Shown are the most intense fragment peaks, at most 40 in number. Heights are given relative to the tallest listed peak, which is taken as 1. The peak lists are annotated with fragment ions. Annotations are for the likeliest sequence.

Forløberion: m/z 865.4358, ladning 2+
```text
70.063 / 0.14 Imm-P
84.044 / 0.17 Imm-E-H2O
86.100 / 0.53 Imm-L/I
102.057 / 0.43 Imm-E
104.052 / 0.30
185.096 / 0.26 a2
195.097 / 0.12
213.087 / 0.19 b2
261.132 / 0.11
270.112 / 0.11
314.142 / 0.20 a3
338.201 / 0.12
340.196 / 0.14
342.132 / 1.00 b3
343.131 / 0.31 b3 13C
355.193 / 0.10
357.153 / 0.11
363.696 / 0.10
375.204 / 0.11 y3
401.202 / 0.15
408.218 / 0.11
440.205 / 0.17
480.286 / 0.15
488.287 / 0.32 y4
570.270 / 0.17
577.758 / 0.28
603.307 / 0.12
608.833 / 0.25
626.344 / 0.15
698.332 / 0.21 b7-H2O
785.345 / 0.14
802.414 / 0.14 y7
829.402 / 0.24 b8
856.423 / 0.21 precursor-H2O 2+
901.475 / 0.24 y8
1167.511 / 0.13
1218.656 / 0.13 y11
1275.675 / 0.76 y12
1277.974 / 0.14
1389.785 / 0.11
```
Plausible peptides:
#1 DPEIGGFLVNAELEAR | 0.99
PTMs: none; Formula: C76H120N20O26; Monoisotopic mass: 1728.8683 Da; Precursor error: -6.5 ppm; Intensity explained: 63%; Backbone bonds with an ion: 8 of 15; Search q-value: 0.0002; Species: Apis mellifera; Measured neutral mass: 1728.857 Da; Peptide ends: one end was not made by the enzyme; Residues whose order the peaks leave open: D1-P2, G6-L8, N10-E12, E14-R16

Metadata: The material is from Apis mellifera. Protein cleavage by trypsin.